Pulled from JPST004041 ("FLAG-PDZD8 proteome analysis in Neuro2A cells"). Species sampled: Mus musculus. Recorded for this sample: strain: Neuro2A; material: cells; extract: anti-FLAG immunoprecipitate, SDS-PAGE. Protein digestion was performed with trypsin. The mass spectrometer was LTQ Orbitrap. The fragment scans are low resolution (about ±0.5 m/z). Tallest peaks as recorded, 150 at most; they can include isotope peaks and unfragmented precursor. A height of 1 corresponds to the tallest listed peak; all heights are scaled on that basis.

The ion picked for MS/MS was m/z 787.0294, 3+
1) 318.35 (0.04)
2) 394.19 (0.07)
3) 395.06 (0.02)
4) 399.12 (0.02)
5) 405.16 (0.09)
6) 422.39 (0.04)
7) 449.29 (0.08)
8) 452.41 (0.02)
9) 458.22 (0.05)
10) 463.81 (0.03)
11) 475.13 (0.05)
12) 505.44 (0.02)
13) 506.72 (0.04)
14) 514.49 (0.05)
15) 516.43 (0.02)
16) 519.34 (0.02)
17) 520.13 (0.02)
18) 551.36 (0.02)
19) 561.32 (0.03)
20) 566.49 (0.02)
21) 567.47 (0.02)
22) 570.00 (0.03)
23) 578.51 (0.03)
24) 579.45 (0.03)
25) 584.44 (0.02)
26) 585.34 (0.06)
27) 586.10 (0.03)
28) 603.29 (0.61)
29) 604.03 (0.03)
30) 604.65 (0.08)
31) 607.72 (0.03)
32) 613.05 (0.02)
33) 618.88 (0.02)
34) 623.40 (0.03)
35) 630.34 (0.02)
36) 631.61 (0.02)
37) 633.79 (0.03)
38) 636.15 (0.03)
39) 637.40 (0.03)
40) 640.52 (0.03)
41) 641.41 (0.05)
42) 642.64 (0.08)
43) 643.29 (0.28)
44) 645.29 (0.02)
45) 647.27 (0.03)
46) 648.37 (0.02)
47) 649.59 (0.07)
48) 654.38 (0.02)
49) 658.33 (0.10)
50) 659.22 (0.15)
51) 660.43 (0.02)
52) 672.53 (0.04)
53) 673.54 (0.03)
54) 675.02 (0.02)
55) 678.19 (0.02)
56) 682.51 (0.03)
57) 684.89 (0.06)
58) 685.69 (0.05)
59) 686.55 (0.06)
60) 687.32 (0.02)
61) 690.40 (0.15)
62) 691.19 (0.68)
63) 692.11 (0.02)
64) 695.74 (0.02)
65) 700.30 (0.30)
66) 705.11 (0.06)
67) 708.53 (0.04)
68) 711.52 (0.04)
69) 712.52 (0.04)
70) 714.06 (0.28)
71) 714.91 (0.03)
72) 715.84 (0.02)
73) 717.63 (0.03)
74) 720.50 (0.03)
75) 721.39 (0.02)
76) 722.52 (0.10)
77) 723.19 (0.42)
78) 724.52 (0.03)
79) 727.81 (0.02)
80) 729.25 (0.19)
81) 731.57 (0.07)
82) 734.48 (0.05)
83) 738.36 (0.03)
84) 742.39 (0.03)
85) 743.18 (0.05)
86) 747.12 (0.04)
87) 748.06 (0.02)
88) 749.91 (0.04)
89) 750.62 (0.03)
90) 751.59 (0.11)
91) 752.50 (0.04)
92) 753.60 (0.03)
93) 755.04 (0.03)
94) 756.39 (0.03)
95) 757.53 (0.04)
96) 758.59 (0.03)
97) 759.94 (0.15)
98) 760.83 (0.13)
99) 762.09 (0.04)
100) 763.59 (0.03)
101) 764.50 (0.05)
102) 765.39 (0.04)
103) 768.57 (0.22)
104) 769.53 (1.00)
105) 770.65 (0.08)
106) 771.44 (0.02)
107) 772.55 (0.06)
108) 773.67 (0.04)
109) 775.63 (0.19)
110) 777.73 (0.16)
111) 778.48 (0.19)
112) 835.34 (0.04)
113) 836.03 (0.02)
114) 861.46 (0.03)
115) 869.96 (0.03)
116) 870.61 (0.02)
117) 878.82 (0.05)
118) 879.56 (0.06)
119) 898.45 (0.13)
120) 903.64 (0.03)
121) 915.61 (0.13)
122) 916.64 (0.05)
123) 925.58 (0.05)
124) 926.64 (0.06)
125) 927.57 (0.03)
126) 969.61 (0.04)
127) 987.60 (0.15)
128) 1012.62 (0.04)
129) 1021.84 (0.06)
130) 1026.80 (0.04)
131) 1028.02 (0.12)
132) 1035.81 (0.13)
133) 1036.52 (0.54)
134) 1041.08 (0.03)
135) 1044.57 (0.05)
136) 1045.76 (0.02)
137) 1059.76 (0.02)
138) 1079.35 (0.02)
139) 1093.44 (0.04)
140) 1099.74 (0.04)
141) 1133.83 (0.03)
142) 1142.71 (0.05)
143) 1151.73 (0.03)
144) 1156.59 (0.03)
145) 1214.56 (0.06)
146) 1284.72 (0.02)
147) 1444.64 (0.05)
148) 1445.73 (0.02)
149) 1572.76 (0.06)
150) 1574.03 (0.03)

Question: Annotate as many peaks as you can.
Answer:
318.35	y4
405.16	y5
603.29	y7
690.40	y8
915.61	y10
1044.57	y11
987.60	y20++
1035.81	y21++
691.19	y21+++
729.25	y22+++
925.58	b9
1214.56	b12
658.33	b13++
1444.64	b14
723.19	b14++
1572.76	b15
898.45	y10-NH3
714.06	b14-H2O++
769.53	a8 or y9-H2O
916.64	y10 13C
1045.76	y11 13C
1445.73	b14 13C

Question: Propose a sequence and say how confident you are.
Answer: SSNPPARSQSSDTEQPSPTSGGGK
Match confidence: almost certain, 99%

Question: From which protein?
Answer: Eukaryotic translation initiation factor 4B (Eif4b, Q8BGD9), residues 488 to 511.